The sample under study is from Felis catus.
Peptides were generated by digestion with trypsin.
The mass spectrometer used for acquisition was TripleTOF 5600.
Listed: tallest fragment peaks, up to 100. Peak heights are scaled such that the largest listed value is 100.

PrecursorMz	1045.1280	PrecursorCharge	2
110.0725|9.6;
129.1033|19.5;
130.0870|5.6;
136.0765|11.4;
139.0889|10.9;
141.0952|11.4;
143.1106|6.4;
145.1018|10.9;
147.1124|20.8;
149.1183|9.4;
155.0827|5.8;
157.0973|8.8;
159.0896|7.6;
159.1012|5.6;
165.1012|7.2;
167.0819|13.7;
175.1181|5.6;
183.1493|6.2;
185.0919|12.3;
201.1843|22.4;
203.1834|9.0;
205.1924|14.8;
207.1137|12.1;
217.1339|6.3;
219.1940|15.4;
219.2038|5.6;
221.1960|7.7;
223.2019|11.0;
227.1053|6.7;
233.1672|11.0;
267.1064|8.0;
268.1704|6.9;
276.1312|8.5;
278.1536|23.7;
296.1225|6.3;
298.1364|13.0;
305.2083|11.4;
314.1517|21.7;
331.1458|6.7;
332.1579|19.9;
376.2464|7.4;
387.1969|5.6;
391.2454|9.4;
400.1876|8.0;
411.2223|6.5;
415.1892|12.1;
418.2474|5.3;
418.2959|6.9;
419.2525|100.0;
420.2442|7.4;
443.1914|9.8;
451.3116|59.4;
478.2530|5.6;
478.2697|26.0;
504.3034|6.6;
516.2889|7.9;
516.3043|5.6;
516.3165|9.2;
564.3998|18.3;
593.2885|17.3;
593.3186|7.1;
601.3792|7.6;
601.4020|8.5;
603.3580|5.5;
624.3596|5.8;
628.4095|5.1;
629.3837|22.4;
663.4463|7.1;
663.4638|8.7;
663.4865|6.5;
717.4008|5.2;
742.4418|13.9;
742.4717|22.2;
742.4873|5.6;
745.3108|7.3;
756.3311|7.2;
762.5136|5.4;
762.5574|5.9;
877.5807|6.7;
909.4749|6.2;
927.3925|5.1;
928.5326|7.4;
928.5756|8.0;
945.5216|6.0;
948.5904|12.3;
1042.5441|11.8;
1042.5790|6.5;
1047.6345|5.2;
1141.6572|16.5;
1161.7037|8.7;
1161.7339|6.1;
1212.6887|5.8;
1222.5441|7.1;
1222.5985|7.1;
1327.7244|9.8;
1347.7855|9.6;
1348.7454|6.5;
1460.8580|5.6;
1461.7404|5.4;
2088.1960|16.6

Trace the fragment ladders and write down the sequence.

The precursor m/z of 1045.1280 at charge 2+ translates to a neutral mass of 2088.241 Da.

y series from the C-terminal end, starting value H2O + H+ (19.018):
y1 451.3116: +432.2938 = K(+304.21)
y2 564.3998: +113.0882 = L/I
y3 663.4638: +99.0640 = V
y ion 948.5904: +285.1266 = a mass that would fit E + R
y ion 1161.7037: +213.1133 = a mass that would fit G + R, or N + V
y ion 1347.7855: +186.0818 = W
y ion 1460.8580: +113.0725 = L/I
Whole peptide (MH+) minus the last y ion: 628.39 = unidentified residues

b-ion ladder, read starting at the N-terminus, from a single proton (1.007):
b1 419.2525: +418.2452 = N with the terminal +304.21
b2 516.3043: +97.0518 = P
b3 629.3837: +113.0794 = L/I
b4 742.4717: +113.0880 = L/I
b5 928.5326: +186.0609 = W
b6 1042.5790: +114.0464 = N
b7 1141.6572: +99.0782 = V
b8 1212.6887: +71.0315 = A
b9 1327.7244: +115.0357 = D

From b 1327.7244, y 663.4638 and the neutral mass: 99.07 = V

The spectrum matches [+304.2054]-NPILWNVADVVIK[+304.2054], whose calculated mass is 2088.256 Da. Telling L from I takes more than these masses.

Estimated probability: 0.99
Labelled peaks:
159.09 → imm W
305.21 → whole tag
419.25 → b1
451.31 → y1
516.30 → b2
564.40 → y2
601.40 → a3
629.38 → b3
663.46 → y3
742.47 → b4
928.53 → b5
948.59 → y6
1042.58 → b6
1141.66 → b7
1161.70 → y8
1212.69 → b8
1327.72 → b9
1347.79 → y9
1460.86 → y10